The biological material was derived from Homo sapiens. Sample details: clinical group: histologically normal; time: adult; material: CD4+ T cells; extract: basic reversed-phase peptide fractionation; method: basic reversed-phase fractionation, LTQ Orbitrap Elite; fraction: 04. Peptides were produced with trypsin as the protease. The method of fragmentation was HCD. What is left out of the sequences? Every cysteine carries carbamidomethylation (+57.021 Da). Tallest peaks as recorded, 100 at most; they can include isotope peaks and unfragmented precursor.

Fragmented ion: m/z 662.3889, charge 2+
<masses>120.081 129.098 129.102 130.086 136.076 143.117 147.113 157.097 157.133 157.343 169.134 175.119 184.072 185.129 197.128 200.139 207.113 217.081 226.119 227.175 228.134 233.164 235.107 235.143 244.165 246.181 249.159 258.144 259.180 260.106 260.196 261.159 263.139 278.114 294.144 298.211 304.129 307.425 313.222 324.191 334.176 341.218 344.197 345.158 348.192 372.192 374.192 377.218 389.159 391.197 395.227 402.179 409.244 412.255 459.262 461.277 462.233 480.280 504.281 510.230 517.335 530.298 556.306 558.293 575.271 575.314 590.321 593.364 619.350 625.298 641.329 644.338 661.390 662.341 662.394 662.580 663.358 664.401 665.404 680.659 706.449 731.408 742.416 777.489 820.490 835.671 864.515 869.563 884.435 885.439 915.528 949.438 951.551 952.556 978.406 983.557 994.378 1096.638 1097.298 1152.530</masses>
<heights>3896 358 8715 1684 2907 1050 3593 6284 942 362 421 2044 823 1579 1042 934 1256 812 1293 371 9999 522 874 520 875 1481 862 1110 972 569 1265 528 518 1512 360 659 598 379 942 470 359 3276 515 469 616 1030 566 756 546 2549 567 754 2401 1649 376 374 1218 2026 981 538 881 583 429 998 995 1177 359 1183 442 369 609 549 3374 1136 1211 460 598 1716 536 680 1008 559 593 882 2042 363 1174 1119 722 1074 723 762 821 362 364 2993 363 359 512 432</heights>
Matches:
- (carb)-LALYNLLAYVK [secure, 99%]
Modifications: carbamylation on the N-terminus | Theoretical neutral mass: 1322.7598 Da | Explained intensity: 56% | Bonds covered: 10 of 10 | Protein's organism: Homo sapiens | Measured neutral mass: 1322.763 Da
Assigned peaks:
- 129.102: a1
- 130.086: y1-NH3
- 136.076: Y immonium
- 147.113: y1
- 157.097: b1
- 157.133: internal AL-CO
- 185.129: internal AL
- 200.139: a2
- 207.113: internal AY-CO
- 227.175: internal LL
- 228.134: b2
- 235.107: internal AY
- 235.143: internal YV-CO
- 246.181: y2
- 263.139: internal YV
- 278.114: internal YN
- 298.211: internal LLA
- 313.222: a3
- 334.176: internal AYV
- 341.218: b3
- 348.192: internal ALY
- 391.197: internal LYN
- 409.244: y3
- 412.255: internal NLLA
- 461.277: internal LLAY
- 462.233: internal ALYN
- 480.280: y4
- 504.281: b4
- 593.364: y5
- 706.449: y6
- 731.408: b6
- 820.490: y7
- 915.528: b8
- 983.557: y8
- 1096.638: y9